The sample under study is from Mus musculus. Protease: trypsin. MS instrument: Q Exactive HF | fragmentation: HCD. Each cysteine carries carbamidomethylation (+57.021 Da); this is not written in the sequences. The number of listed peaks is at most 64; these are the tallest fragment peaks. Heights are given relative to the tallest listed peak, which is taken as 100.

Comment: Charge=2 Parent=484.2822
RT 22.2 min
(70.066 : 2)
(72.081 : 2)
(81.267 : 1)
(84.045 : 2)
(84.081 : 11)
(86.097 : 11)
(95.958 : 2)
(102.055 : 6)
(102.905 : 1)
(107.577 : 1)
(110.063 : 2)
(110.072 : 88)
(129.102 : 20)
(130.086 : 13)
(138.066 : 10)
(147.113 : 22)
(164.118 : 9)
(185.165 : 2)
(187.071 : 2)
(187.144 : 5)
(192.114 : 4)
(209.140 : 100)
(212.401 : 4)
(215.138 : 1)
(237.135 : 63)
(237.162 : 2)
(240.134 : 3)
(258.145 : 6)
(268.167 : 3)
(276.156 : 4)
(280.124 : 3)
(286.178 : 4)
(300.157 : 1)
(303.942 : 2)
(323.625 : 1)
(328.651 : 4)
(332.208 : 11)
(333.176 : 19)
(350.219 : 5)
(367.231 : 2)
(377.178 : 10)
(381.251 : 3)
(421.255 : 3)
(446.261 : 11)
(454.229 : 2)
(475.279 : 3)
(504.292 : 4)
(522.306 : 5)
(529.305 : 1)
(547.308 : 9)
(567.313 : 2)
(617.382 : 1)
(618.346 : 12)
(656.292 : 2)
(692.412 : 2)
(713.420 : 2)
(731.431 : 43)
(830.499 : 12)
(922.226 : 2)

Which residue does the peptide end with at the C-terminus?
The residue is lysine (K).

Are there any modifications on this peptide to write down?
No, nothing to report.

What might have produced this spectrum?
#1 HVLATLGEK (99%)

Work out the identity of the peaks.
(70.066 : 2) ?
(72.081 : 2) imm. V
(81.267 : 1) ?
(84.045 : 2) imm. E-H2O
(84.081 : 11) imm. K-NH3
(86.097 : 11) imm. L/I
(95.958 : 2) ?
(102.055 : 6) imm. E
(102.905 : 1) ?
(107.577 : 1) ?
(110.063 : 2) ?
(110.072 : 88) imm. H
(129.102 : 20) y1-H2O
(130.086 : 13) y1-NH3
(138.066 : 10) ?
(147.113 : 22) y1
(164.118 : 9) ?
(185.165 : 2) ?
(187.071 : 2) internal GE
(187.144 : 5) internal TL-CO
(192.114 : 4) ?
(209.140 : 100) a2
(212.401 : 4) ?
(215.138 : 1) internal TL
(237.135 : 63) b2
(237.162 : 2) ?
(240.134 : 3) ?
(258.145 : 6) y2-H2O
(268.167 : 3) internal LAT-H2O
(276.156 : 4) y2
(280.124 : 3) ?
(286.178 : 4) internal LAT
(300.157 : 1) internal LGE
(303.942 : 2) ?
(323.625 : 1) ?
(328.651 : 4) ?
(332.208 : 11) b3-H2O
(333.176 : 19) y3
(350.219 : 5) b3
(367.231 : 2) ?
(377.178 : 10) ?
(381.251 : 3) ?
(421.255 : 3) b4
(446.261 : 11) y4
(454.229 : 2) ?
(475.279 : 3) precursor-H2O++
(504.292 : 4) b5-H2O
(522.306 : 5) b5
(529.305 : 1) ?
(547.308 : 9) y5
(567.313 : 2) ?
(617.382 : 1) b6-H2O
(618.346 : 12) y6
(656.292 : 2) ?
(692.412 : 2) b7
(713.420 : 2) y7-H2O
(731.431 : 43) y7
(830.499 : 12) y8
(922.226 : 2) ?